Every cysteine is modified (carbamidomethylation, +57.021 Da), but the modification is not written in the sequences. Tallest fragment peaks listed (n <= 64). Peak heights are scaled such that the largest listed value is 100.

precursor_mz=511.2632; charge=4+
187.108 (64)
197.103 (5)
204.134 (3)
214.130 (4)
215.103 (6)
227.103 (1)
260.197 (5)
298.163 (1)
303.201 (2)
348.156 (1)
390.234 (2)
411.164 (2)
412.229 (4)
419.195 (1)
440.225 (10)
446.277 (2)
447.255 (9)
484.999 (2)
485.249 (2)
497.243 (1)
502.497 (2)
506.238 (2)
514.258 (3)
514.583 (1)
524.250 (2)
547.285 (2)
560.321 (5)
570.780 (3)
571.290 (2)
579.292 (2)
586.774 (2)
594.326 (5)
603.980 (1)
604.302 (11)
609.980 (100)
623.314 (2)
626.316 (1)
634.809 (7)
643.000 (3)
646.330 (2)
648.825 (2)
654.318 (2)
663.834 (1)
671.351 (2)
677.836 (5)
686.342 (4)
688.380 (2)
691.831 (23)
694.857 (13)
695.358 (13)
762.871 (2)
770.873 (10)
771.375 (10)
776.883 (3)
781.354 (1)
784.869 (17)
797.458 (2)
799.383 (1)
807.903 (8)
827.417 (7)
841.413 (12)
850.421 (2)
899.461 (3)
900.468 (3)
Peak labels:
260.197 → y2 +LK
446.277 → y3 +W
560.321 → y4 +N
688.380 → y5 +Q
646.330 → y10^2+
694.857 → y11^2+ +P
807.903 → y13^2+ +PQ[Deamidated]
609.980 → y15^3+ +GR
643.000 → y16^3+ +V
215.103 → b2 +DV
654.318 → b6
604.302 → b11^2+
677.836 → b12^2+ +F
671.351 → y5-NH3
686.342 → y11-NH3^2+
799.383 → y13-NH3^2+
187.108 → a2
214.130 → int GR
227.103 → int PQ[Deamidated]
440.225 → int GRPQ[Deamidated]
695.358 → y11^2+ isotope
Sequences that fit: {"DVGRPQ[Deamidated]PGRENFQNWLK": 0.98}
PTMs: deamidation on Q6 | Molecular formula: C90H136N28O27 | Monoisotopic mass: 2041.0130 Da | Precursor error: +5.2 ppm | Bonds covered: 10 of 16 | From protein: Transgelin-2 (TAGLN2, P37802) | Location: 41-57 | Measured neutral mass: 2041.024 Da | Stretches of unproven order: G3-R4, P5-Q6, G8-N11, L16-K17

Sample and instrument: Derived from Homo sapiens. The sample: run type: fraction series; material: cell lysate tryptic digest; method: 2D SCX-RP UHPLC-MS/MS, long gradients; fraction: SCX 100 mM salt step. Proteolysis was carried out with trypsin. Fragmentation type: HCD.